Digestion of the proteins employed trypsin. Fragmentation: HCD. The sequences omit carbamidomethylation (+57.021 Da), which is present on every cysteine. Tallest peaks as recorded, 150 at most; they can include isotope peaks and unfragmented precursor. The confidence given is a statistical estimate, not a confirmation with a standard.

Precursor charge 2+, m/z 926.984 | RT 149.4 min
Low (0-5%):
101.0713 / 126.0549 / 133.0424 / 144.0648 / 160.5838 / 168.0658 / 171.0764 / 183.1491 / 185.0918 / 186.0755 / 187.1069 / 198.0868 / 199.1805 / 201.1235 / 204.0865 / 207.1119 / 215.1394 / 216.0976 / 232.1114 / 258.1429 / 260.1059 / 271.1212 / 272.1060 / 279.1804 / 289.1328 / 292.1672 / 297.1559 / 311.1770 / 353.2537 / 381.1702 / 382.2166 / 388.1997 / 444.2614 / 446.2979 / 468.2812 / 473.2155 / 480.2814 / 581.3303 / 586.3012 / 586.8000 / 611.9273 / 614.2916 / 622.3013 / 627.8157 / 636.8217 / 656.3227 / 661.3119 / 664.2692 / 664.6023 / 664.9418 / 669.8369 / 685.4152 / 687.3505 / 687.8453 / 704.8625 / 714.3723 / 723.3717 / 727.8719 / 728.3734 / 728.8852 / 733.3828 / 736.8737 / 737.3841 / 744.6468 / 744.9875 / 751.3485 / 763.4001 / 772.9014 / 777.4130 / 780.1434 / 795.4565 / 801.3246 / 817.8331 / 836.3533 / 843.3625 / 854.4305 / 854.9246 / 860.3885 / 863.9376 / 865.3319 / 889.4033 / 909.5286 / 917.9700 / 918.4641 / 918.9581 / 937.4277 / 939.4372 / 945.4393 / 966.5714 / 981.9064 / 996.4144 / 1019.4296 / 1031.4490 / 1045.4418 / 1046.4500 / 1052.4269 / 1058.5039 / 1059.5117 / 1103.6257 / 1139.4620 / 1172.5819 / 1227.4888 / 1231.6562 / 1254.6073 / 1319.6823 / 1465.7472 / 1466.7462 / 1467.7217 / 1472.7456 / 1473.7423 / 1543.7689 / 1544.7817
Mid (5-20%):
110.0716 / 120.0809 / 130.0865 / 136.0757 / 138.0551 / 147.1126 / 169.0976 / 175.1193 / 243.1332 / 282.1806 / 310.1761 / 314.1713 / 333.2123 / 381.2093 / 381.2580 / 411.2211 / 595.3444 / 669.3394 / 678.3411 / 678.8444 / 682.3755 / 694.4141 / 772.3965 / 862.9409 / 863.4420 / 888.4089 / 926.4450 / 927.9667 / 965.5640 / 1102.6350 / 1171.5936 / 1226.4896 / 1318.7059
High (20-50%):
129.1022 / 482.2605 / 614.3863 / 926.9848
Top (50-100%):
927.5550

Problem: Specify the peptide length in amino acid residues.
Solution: It contains 16 residues.

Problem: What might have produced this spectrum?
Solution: KCVFSEHGLLTTVAYK
Posterior probability: 99%

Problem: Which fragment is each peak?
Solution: 110.0716 = H immonium; 120.0809 = F immonium; 129.1022 = y1-H2O; 130.0865 = y1-NH3; 133.0424 = C(cam) immonium; 136.0757 = Y immonium; 147.1126 = y1; 201.1235 = int(TV); 215.1394 = int(LT); 232.1114 = int(CV-CO); 260.1059 = int(CV); 271.1212 = b2-H2O; 272.1060 = b2-NH3; 289.1328 = b2; 292.1672 = y2-H2O; 310.1761 = y2; 311.1770 = y2 isotope; 381.2093 = y3; 382.2166 = y3 isotope; 388.1997 = b3; 473.2155 = b8 2+; 480.2814 = y4; 581.3303 = y5; 586.3012 = b10 2+; 586.8000 = b10 2+ isotope; 622.3013 = b5; 627.8157 = b11-H2O 2+; 636.8217 = b11 2+; 678.3411 = b12-H2O 2+; 678.8444 = b12-H2O 2+ isotope; 682.3755 = y6; 687.3505 = b12 2+; 727.8719 = b13-H2O 2+; 728.3734 = b13-H2O 2+ isotope; 733.3828 = y13 2+; 736.8737 = b13 2+; 751.3485 = b6; 763.4001 = b14-H2O 2+; 772.3965 = b14 2+; 772.9014 = b14 2+ isotope; 795.4565 = y7; 854.4305 = y15-NH3 2+; 854.9246 = y15-NH3 2+ isotope; 862.9409 = y15 2+; 863.4420 = y15 2+ isotope; 863.9376 = y15 2+ 2nd isotope; 888.4089 = b7; 917.9700 = prec-H2O 2+; 918.4641 = prec-H2O 2+ isotope; 918.9581 = prec-H2O 2+ 2nd isotope; 926.9848 = prec 2+; 945.4393 = b8; 965.5640 = y9; 966.5714 = y9 isotope; 1058.5039 = b9; 1059.5117 = b9 isotope; 1102.6350 = y10; 1171.5936 = b10; 1231.6562 = y11; 1254.6073 = b11-H2O; 1318.7059 = y12; 1465.7472 = y13; 1466.7462 = y13 isotope; 1472.7456 = b13; 1473.7423 = b13 isotope; 1543.7689 = b14; 1544.7817 = b14 isotope

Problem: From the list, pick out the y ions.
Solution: y1, y2, y3, y4, y5, y6, y7, y9, y10, y11, y12, y13 and y15.